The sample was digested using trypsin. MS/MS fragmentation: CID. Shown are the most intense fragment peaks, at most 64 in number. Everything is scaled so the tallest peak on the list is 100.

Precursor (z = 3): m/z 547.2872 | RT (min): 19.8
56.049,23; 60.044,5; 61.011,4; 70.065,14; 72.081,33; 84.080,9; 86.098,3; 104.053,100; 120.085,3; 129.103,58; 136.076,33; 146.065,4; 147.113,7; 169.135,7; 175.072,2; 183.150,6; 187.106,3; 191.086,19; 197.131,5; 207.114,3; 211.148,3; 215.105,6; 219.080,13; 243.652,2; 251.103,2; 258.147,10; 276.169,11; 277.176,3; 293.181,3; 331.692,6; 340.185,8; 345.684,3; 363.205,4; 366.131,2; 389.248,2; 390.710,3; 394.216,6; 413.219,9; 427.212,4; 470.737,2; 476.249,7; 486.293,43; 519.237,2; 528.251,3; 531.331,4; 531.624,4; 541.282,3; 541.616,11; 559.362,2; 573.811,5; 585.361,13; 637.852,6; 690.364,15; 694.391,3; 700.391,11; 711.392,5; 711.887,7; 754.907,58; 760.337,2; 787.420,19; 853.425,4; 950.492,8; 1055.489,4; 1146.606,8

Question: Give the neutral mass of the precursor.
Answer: 1638.840 Da. Working: subtract the proton mass 1.00728 from the m/z, then multiply by 3.

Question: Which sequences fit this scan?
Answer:
1. MSFKPVYSDVPIEK (99%)

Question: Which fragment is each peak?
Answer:
* 104.053 = imm M
* 754.907 = y13++
* 129.103 = y1-H2O
* 486.293 = y4
* 136.076 = imm Y
* 72.081 = imm V
* 787.420 = y7
* 191.086 = a2
* 690.364 = b6
* 70.065 = imm P
* 585.361 = y5
* 219.080 = b2
* 276.169 = int(FK)
* 700.391 = y6
* 541.616 = prec-NH3+++
* 258.147 = y2-H2O
* 84.080 = imm K-NH3
* 1146.606 = y10
* 950.492 = y8
* 340.185 = int(PIE)
* 147.113 = y1
* 169.135 = int(PV-CO)
* 394.216 = y7++
* 215.105 = int(DV)
* 637.852 = y11++
* 60.044 = imm S
* 573.811 = y10++
* 197.131 = int(PV)
* 711.392 = y12++
* 363.205 = int(SFK)
* 427.212 = b7++
* 1055.489 = b9
* 853.425 = b7
* 528.251 = b9++
* 541.282 = prec-H2O+++
* 293.181 = y5++
* 345.684 = b6++
* 86.098 = imm L/I
* 243.652 = y4++
* 470.737 = b8++
* 519.237 = b9-H2O++
* 366.131 = int(YSD)
* 251.103 = int(YS)

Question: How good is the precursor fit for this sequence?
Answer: The error is +4.3 ppm, given a calculated m/z of 547.2849.

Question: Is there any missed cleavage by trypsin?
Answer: No missed sites.